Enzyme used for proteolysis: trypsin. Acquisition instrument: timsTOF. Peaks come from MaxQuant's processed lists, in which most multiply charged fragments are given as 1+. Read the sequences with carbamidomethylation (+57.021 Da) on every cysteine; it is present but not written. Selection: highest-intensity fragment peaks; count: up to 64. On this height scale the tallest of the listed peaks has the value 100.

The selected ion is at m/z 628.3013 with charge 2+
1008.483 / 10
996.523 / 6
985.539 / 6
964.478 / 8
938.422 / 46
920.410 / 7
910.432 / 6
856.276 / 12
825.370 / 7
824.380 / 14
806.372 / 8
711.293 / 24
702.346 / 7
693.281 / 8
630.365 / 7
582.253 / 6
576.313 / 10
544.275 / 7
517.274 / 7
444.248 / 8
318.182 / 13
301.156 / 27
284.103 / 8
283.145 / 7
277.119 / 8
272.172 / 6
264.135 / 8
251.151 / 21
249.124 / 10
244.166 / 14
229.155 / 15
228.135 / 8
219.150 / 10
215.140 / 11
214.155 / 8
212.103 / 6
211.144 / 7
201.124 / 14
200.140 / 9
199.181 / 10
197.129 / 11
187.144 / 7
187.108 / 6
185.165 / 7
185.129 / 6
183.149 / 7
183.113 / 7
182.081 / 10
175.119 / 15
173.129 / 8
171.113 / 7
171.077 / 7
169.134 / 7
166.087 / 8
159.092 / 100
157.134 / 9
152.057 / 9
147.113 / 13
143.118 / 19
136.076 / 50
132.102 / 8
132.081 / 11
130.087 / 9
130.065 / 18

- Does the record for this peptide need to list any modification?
  Negative.

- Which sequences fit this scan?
  LHTDDELNWL (very strong)

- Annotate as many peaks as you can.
  y1 132.10; W immonium 159.09; b2 251.15; y2 318.18; b5 582.25; b6-H2O 693.28; b6 711.29; b7-H2O 806.37; b7 824.38; a8 910.43; b8-H2O 920.41; b8 938.42